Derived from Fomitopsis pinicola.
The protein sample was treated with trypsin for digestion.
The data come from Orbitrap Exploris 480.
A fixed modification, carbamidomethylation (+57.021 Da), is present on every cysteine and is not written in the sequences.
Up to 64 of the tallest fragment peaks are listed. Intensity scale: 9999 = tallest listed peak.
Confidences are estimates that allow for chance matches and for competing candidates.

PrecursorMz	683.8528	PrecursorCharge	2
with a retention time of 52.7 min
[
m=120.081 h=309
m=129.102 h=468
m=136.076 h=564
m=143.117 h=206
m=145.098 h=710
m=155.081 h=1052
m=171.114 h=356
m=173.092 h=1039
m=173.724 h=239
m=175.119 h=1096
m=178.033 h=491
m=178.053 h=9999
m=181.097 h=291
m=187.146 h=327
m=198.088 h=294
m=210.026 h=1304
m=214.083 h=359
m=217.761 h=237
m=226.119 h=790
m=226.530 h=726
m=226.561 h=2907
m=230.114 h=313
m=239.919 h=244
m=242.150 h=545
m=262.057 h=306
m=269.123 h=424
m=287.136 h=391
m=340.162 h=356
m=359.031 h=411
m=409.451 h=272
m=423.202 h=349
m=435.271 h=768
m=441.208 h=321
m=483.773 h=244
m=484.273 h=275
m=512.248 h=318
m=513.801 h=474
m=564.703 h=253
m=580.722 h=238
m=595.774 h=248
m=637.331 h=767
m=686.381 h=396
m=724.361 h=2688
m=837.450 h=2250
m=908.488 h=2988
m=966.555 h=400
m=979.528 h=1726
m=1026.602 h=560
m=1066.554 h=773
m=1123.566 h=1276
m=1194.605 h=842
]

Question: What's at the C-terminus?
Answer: R = arginine.

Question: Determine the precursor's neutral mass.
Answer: 1365.691 Da, i.e. (m/z − 1.00728) × 2.

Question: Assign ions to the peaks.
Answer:
ion	m/z
y(1)	175.119
y(3)	435.271
y(5)	637.331
y(6)	724.361
y(7)	837.450
y(8)	908.488
y(9)	979.528
y(10)	1066.554
y(11)	1123.566
y(12)	1194.605
b(2)	173.092
b(2)-H2O	155.081
b(3)-H2O	226.119
b(6)-H2O	441.208
b(7)-H2O	512.248
a(2)	145.098
int. TAG	230.114
int. AGSA	287.136
imm. F	120.081

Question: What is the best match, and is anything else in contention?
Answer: ATAGSAALSSDFIR
Estimated confidence: confident, 99%

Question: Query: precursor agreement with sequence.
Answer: That is an error of +1.6 ppm, since the calculated m/z is 683.8517.

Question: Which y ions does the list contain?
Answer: y1, y3, y5, y6, y7, y8, y9, y10, y11 and y12.

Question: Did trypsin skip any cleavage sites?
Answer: It has none.